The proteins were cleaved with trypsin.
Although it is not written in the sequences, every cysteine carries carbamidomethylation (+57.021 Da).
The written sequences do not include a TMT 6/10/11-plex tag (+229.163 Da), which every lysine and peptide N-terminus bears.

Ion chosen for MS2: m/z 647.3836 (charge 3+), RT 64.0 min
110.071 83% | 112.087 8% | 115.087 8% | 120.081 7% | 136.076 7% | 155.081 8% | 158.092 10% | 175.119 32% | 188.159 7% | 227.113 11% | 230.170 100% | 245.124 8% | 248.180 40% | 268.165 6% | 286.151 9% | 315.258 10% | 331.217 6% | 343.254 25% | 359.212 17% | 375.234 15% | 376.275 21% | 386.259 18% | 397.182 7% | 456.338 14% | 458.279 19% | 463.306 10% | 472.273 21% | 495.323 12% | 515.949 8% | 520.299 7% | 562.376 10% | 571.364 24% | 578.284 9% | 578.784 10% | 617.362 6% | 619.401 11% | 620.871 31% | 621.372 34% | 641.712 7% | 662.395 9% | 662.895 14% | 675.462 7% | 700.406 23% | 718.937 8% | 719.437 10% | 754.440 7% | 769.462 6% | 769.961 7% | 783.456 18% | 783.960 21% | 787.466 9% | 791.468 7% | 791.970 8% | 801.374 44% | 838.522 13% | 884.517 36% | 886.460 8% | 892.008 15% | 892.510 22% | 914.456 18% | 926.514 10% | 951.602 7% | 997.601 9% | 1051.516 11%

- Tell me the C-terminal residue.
  It is arginine (R).

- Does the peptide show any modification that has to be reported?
  No, none.

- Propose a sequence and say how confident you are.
  EVLESRLPGILELSR
Match probability: 99%
Not ruled out: nothing close

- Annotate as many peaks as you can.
  175.119 (y1) | 375.234 (y3) | 617.362 (y5) | 787.466 (y7) | 884.517 (y8) | 997.601 (y9) | 620.871 (y11^2+) | 791.468 (y14^2+) | 359.212 (b1) | 458.279 (b2) | 571.364 (b3) | 700.406 (b4) | 472.273 (b6^2+) | 662.395 (b10^2+) | 718.937 (b11^2+) | 783.456 (b12^2+) | 158.092 (y1-NH3) | 245.124 (y2-NH3) | 769.462 (y7-H2O) | 926.514 (b6-NH3) | 520.299 (b7-NH3^2+) | 331.217 (a1) | 641.712 (prec-NH3^3+) | 268.165 (int LPG) | 112.087 (Imm-R-NH3) | 230.170 (tag ion) | 621.372 (y11^2+ isotope) | 719.437 (b11^2+ isotope) | 783.960 (b12^2+ isotope) | 791.970 (y14^2+ isotope)

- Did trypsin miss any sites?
  Yes; the enzyme missed 1, after R6.

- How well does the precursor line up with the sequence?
  That is an error of -0.8 ppm, since the calculated m/z is 647.3841.